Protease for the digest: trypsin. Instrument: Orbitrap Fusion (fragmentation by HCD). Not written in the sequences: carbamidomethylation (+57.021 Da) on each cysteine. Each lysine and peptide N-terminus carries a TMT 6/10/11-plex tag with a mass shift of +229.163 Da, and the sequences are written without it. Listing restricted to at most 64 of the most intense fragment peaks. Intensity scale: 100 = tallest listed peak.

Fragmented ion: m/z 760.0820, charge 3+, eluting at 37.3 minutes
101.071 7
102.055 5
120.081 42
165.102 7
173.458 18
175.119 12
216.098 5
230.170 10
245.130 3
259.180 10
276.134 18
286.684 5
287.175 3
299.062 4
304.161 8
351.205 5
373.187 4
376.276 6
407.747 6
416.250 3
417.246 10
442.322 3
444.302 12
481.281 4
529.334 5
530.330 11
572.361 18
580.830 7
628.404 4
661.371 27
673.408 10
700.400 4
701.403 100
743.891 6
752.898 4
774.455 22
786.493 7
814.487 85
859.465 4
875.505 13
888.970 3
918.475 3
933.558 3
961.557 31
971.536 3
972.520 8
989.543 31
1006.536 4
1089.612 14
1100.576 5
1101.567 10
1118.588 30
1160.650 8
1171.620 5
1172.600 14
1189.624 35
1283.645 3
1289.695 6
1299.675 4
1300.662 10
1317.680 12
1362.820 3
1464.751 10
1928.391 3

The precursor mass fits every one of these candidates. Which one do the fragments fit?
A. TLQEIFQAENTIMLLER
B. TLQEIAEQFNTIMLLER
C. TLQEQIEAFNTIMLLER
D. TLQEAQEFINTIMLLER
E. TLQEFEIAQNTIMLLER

Option A.

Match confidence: high, 99%
Matched peaks: 101.071 Q immonium, 102.055 E immonium, 120.081 F immonium, 175.119 y(1)+, 216.098 int NT, 230.170 tag ion, 245.130 int IM, 276.134 int FQ, 304.161 y(2)+, 417.246 y(3)+, 444.302 b(2)+, 530.330 y(4)+, 572.361 b(3)+, 661.371 y(5)+, 673.408 a(4)+, 701.403 b(4)+, 774.455 y(6)+, 786.493 a(5)+, 814.487 b(5)+, 875.505 y(7)+, 933.558 a(6)+, 961.557 b(6)+, 971.536 y(8)-H2O+, 972.520 y(8)-NH3+, 989.543 y(8)+, 1089.612 b(7)+, 1100.576 y(9)-H2O+, 1101.567 y(9)-NH3+, 1118.588 y(9)+, 1160.650 b(8)+, 1171.620 y(10)-H2O+, 1172.600 y(10)-NH3+, 1189.624 y(10)+, 1289.695 b(9)+, 1299.675 y(11)-H2O+, 1300.662 y(11)-NH3+, 1317.680 y(11)+, 1464.751 y(12)+